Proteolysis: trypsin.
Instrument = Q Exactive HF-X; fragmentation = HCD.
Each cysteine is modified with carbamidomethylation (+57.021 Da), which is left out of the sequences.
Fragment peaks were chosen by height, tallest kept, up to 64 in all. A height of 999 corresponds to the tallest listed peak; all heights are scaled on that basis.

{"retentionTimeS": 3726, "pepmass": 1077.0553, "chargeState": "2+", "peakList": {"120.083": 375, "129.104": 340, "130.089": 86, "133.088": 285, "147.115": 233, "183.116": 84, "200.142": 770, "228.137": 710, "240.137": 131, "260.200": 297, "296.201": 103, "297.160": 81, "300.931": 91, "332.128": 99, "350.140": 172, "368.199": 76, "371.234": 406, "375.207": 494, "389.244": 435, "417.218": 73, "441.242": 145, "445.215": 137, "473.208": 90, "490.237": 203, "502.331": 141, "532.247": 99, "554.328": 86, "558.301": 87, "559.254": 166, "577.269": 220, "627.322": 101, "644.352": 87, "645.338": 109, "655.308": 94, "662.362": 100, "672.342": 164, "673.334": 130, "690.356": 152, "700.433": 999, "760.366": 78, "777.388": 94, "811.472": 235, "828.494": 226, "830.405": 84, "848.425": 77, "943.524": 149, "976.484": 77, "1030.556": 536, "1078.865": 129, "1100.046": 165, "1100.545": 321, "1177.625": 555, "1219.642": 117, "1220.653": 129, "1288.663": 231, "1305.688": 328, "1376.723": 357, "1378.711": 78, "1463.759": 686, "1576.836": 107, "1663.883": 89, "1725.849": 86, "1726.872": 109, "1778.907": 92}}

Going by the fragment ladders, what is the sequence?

For precursor m/z 1077.0553 and charge 2+: neutral mass 2152.096 Da.

y ions: C-terminus first, starting mass water plus a proton (19.018):
y1 147.115: +128.097 = K
y2 260.200: +113.085 = L/I
y3 389.244: +129.044 = E
y4 502.331: +113.087 = L/I
y6 700.433: +198.102 = a gap consistent with P + T
y7 828.494: +128.061 = Q
y8 943.524: +115.030 = D
y9 1030.556: +87.032 = S
y10 1177.625: +147.069 = F
y11 1305.688: +128.063 = Q
y12 1376.723: +71.035 = A
y13 1463.759: +87.036 = S
y14 1576.836: +113.077 = L/I
y15 1663.883: +87.047 = S
y16 1778.907: +115.024 = D
Delta mass, final y ion to intact peptide (MH+): 374.20 = residues not identified by this step

b series, reading in from the N-terminus, initial value a proton (1.007):
b2 228.137: +227.130 = a gap consistent with A + R, or L/I + N, or Q + V
b3 375.207: +147.070 = F
b4 490.237: +115.030 = D
b5 577.269: +87.032 = S
b6 690.356: +113.087 = L/I
b7 777.388: +87.032 = S
b8 848.425: +71.037 = A
b9 976.484: +128.059 = Q

These steps get as far as [227.130]FDSLSAQFSDQ[198.102]LELK, leaving the gaps open. L is written for L/I.

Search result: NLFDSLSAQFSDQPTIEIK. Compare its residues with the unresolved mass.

- NL: calculated 227.127, observed 227.130
- PT: calculated 198.100, observed 198.102
Whole peptide: calculated 2152.069 Da, measured 2152.096.

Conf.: firm
Assignments:
y1 147.12
y2 260.20
y3 389.24
y4 502.33
y6 700.43
y7 828.49
y8 943.52
y9 1030.56
y10 1177.63
y11 1305.69
y12 1376.72
y13 1463.76
y14 1576.84
y15 1663.88
y16 1778.91
b2 228.14
b3 375.21
b4 490.24
b5 577.27
b6 690.36
b7 777.39
b8 848.43
b9 976.48
y1-H2O 129.10
y1-NH3 130.09
y3-H2O 371.23
y7-NH3 811.47
y11-NH3 1288.66
b4-NH3 473.21
b5-H2O 559.25
b6-H2O 672.34
b6-NH3 673.33
b7-NH3 760.37
a2 200.14
a6 662.36
internal FDS-H2O 332.13
internal FDS 350.14
internal PTIE 441.24
internal PTIEI 554.33
imm. F 120.08